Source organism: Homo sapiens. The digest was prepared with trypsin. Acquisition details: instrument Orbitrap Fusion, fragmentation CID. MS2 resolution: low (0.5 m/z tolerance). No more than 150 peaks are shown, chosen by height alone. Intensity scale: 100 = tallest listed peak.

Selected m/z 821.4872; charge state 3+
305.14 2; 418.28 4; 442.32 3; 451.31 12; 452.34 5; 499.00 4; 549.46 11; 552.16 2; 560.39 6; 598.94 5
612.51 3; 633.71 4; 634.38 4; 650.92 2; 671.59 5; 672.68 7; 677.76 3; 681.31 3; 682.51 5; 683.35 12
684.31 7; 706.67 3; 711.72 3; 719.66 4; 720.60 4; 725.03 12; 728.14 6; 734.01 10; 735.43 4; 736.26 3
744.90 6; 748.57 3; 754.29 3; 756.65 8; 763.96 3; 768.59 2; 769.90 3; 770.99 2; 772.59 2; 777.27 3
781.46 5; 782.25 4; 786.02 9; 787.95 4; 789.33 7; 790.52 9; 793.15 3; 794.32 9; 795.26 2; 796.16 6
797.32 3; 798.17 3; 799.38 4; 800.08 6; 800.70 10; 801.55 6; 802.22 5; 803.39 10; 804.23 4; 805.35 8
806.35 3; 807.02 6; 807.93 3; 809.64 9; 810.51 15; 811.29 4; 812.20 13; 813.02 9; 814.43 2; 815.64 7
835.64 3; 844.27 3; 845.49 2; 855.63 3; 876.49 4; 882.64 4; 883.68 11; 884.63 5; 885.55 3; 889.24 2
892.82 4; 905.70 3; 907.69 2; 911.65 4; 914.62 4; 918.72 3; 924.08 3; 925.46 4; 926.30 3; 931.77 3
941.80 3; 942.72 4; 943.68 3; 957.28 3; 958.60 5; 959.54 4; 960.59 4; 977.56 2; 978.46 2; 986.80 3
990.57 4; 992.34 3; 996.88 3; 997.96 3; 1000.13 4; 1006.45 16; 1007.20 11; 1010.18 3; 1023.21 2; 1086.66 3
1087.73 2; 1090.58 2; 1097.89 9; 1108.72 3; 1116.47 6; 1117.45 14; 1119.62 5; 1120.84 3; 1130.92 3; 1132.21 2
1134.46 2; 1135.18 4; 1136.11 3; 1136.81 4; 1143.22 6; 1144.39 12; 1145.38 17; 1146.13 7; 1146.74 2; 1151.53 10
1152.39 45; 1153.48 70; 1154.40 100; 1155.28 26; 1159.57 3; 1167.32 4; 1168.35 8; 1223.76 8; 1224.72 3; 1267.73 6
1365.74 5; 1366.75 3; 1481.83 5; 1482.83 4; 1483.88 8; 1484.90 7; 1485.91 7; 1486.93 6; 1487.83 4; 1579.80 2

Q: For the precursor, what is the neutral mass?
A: 2461.440 Da, obtained as 3 × (m/z − 1.00728).

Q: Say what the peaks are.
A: 451.31 y1 +K[+304.2071] | 883.68 y2 +K[+304.2071] | 996.88 y3 +I | 1097.89 y4 +T | 549.46 y4(2+) | 794.32 y8(2+) | 876.49 b5 | 990.57 b6 +N | 1119.62 b7 +E | 1365.74 b9 +FV | 683.35 b9(2+) | 734.01 b10(2+) +T | 1579.80 b11 +I | 790.52 b11(2+) | 1006.45 b12(2+) +K[+304.2071] | 725.03 b10-H2O(2+) | 452.34 y1+i | 884.63 y2+i | 1366.75 b9+i

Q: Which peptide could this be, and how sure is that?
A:
1) [+304.2071]-RTNAENEFVTIK[+304.2071]K[+304.2071] - secure

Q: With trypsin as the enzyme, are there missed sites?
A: Missed cleavages: 2; C-terminal to R1 and K12.